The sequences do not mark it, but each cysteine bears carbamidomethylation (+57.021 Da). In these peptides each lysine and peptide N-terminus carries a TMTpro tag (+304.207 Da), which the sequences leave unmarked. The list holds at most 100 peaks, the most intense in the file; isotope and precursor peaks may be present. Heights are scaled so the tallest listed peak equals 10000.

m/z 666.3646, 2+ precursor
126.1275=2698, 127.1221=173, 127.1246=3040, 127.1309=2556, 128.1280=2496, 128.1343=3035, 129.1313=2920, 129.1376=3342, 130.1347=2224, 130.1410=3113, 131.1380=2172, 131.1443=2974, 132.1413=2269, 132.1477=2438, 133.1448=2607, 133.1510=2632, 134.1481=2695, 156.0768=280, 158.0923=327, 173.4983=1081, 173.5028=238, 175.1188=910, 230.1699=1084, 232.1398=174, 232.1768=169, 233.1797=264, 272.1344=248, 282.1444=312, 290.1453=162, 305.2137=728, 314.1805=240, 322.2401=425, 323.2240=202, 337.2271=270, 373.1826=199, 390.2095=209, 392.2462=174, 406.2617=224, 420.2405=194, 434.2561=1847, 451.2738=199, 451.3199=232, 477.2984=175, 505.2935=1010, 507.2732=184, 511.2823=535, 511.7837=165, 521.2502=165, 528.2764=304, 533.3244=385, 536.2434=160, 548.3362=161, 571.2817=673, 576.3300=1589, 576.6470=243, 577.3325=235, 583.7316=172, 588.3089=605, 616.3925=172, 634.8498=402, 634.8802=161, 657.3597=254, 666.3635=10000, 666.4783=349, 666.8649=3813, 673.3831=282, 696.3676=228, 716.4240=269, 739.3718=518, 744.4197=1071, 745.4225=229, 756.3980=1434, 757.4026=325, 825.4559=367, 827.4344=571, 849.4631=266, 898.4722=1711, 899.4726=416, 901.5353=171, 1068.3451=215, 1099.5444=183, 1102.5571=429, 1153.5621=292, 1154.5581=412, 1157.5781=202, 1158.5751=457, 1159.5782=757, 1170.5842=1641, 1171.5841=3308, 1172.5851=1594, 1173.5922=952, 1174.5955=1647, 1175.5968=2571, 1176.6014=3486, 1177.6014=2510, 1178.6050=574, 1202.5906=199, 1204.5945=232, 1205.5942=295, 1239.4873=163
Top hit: EAAPAPTTGGR
How sure: 99%
Chemical formula: C50[13C]7H95N15[15N]2O19
Calculated mass: 1330.7166 Da
Mass error: -1.4 ppm
Matched intensity: 70%
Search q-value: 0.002
Observed mass: 1330.715 Da
Order not fixed by the main ion series: P6-T7, T8-G9
Assignments:
precursor++	666.3635
precursor++ isotope	666.8649
reporter	129.1376
reporter	130.1410
reporter	127.1246
reporter	128.1343
reporter	131.1443
reporter	129.1313
reporter	126.1275
reporter	134.1481
reporter	133.1510
reporter	133.1448
reporter	127.1309
reporter	128.1280
reporter	132.1477
reporter	132.1413
reporter	130.1347
reporter	131.1380
b1+	434.2561
y10+	898.4722
b3+	576.3300
y8+	756.3980
b5+	744.4197
b2+	505.2935
y1+	175.1188
intact tag	305.2137
y6-NH3+	571.2817
y6+	588.3089
y9+	827.4344
y8-NH3+	739.3718
y10+ isotope	899.4726
y1-NH3+	158.0923
y8+ isotope	757.4026
b4+	673.3831
a5+	716.4240
precursor-H2O++	657.3597
y3-NH3+	272.1344
b3+ isotope	577.3325
b5+ isotope	745.4225
a1+	406.2617
y4+	390.2095
y4-NH3+	373.1826
a2+	477.2984
y2+	232.1398
reporter	127.1221
a3+	548.3362

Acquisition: Sample origin: Rattus norvegicus. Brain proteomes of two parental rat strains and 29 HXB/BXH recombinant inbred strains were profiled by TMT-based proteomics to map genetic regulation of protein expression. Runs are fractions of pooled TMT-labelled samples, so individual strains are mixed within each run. The sample: material: whole brain. Digestion: trypsin. Mass spectrometer Orbitrap Fusion, fragmentation HCD.